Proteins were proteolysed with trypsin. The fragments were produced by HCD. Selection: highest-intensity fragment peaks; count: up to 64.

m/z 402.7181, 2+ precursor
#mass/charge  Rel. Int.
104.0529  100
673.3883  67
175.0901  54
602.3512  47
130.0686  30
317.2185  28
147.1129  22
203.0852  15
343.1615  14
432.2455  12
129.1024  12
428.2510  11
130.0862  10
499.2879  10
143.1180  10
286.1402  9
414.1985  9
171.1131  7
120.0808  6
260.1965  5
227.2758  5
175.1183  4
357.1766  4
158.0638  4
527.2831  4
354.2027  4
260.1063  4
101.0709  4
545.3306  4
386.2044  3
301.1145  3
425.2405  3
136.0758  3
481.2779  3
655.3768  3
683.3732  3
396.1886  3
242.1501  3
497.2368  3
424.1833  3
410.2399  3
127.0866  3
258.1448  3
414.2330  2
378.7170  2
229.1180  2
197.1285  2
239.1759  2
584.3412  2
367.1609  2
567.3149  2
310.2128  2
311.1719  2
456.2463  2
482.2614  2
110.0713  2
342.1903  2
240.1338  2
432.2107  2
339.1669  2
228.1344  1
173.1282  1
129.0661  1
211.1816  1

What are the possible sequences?
MAGLDGIK (very strong)

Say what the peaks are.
{"104.0529": "immonium M", "673.3883": "y(7)+", "175.0901": "a(2)+", "602.3512": "y(6)+", "317.2185": "y(3)+", "147.1129": "y(1)+", "203.0852": "b(2)+", "343.1615": "int GLDG", "432.2455": "y(4)+", "129.1024": "y(1)-H2O+", "130.0862": "y(1)-NH3+", "143.1180": "int GL-CO", "286.1402": "int GLD", "171.1131": "int GL", "260.1965": "y(2)+", "357.1766": "int AGLD", "260.1063": "b(3)+", "101.0709": "int AG-CO", "545.3306": "y(5)+", "655.3768": "y(7)-H2O+", "242.1501": "int AGL", "414.2330": "y(4)-H2O+", "229.1180": "int LD", "584.3412": "y(6)-H2O+", "129.0661": "int AG"}

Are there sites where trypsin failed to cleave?
Zero missed sites.

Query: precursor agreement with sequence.
The theoretical value, m/z 402.7178, yields a relative error of +0.6 ppm.

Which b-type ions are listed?
b2 and b3.